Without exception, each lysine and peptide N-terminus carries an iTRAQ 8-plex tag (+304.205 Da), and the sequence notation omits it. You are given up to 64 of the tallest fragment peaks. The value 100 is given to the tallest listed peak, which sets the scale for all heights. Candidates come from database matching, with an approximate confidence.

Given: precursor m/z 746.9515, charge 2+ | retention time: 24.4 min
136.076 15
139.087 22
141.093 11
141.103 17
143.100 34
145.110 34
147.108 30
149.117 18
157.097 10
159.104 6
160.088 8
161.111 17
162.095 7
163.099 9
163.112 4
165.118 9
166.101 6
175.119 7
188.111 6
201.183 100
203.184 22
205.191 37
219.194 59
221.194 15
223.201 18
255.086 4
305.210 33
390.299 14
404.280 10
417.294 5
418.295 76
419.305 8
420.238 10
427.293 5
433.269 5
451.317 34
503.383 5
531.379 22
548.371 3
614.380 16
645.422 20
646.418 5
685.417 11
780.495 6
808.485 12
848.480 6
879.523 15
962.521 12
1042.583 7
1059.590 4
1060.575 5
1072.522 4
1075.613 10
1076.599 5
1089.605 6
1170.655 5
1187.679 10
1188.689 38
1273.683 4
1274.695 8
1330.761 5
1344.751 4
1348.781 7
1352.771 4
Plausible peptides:
#1 LINYAYK, confident, 99%
Calculated mass: 1491.8911 Da | Share of listed intensity explained: 32% | Bond coverage: 6 of 6 | Taxon: Acanthochromis polyacanthus
Matched peaks: 136.08 Imm-Y; 305.21 tag ion; 390.30 a1; 418.30 b1; 451.32 y1; 503.38 a2; 531.38 b2; 614.38 y2; 645.42 b3; 685.42 y3; 780.50 a4; 808.49 b4; 848.48 y4; 879.52 b5; 962.52 y5; 1042.58 b6; 1075.61 y6

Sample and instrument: Derived from Acanthochromis polyacanthus. The study examines how elevated CO2 (short-term, long-term developmental and inter-generational exposure) affects the brain proteome of 5-week-old juvenile spiny damselfish whose parents were either behaviourally sensitive or tolerant to elevated CO2. Pools of three brains per treatment and parental phenotype were labelled with iTRAQ 8-plex, giving two experiments (two family lines) each mixing four CO2 treatments for two parental phenotypes. Sample details: material: whole brain; time: juvenile, 5 weeks old; extract: protein, tryptic peptides, SCX fractionated; mixed channels: control and elevated CO2 (short-term, long-term, inter-generational) for sensitive and tolerant parental phenotypes. Proteolysis: trypsin. Instrument | Q Exactive HF.